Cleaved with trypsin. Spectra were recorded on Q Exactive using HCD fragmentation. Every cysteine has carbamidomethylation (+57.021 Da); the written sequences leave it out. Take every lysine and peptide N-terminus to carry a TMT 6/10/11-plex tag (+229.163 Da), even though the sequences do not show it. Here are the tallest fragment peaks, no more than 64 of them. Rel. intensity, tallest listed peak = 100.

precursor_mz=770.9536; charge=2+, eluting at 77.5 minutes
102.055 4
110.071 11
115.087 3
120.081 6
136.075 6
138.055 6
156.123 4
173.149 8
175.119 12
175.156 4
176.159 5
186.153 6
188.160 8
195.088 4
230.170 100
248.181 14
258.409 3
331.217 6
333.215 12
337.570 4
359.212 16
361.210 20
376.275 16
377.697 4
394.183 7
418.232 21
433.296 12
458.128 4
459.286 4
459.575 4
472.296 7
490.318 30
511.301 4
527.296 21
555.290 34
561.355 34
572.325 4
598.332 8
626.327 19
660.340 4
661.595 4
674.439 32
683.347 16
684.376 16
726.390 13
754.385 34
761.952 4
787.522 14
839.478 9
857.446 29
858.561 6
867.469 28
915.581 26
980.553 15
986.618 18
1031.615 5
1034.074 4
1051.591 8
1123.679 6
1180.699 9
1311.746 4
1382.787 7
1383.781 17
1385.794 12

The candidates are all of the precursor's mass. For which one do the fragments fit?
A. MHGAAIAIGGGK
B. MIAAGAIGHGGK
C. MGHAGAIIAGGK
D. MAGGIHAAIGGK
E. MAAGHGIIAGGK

MGHAGAIIAGGK, candidate C.

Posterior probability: 0.99
Assignments: 376.275 [y1], 433.296 [y2], 490.318 [y3], 561.355 [y4], 674.439 [y5], 787.522 [y6], 858.561 [y7], 915.581 [y8], 986.618 [y9], 1123.679 [y10], 1180.699 [y11], 361.210 [b1], 418.232 [b2], 555.290 [b3], 626.327 [b4], 683.347 [b5], 754.385 [b6], 377.697 [b6 2+], 867.469 [b7], 980.553 [b8], 1051.591 [b9], 333.215 [a1], 527.296 [a3], 598.332 [a4], 726.390 [a6], 839.478 [a7], 761.952 [prec-H2O 2+], 195.088 [internal GH], 110.071 [immonium H], 230.170 [tag ion]